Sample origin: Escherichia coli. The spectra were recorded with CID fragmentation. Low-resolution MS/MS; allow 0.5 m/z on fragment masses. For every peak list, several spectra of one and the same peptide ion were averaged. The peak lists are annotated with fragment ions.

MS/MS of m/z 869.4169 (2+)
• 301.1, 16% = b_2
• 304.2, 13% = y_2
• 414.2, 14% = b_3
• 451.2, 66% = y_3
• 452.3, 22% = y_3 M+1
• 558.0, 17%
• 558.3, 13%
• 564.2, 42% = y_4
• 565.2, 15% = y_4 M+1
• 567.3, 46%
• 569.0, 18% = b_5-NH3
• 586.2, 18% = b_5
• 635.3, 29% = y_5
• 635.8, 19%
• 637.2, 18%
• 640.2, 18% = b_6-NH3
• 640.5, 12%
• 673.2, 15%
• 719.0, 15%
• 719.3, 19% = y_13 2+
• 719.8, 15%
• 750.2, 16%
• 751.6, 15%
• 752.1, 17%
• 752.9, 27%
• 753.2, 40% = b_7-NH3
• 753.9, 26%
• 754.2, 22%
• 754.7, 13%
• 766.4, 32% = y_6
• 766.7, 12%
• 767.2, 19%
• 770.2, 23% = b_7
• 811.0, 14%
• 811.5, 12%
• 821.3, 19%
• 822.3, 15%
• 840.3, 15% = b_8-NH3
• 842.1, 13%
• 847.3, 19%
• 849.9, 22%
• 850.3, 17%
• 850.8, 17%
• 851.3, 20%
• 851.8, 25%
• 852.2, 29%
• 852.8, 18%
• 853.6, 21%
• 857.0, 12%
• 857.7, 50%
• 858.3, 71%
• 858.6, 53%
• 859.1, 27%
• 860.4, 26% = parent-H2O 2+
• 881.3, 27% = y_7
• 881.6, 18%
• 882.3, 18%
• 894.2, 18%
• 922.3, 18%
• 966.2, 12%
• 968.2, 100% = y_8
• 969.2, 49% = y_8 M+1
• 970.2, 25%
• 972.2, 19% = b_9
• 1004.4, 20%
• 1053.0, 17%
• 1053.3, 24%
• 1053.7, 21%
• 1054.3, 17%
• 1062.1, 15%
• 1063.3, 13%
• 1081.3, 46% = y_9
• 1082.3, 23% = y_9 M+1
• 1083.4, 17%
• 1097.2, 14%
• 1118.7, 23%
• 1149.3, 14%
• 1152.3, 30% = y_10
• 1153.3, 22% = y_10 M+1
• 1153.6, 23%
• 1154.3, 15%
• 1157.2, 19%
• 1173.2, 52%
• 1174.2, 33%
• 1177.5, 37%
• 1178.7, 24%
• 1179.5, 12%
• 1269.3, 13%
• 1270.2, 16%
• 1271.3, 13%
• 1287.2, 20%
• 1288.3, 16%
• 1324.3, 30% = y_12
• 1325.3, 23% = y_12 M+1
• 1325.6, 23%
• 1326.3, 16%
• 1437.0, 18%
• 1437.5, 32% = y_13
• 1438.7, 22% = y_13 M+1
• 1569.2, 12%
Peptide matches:
1. WNLGDALSDMALFER, probability 99%
Modifications: none
Chemical formula: C77H116N20O24S
Monoisotopic mass: 1736.8192 Da
Share of listed intensity explained: 36%
Protein: Hydroxamate siderophore receptor FhuE (fhuE, P16869)
Species: Escherichia coli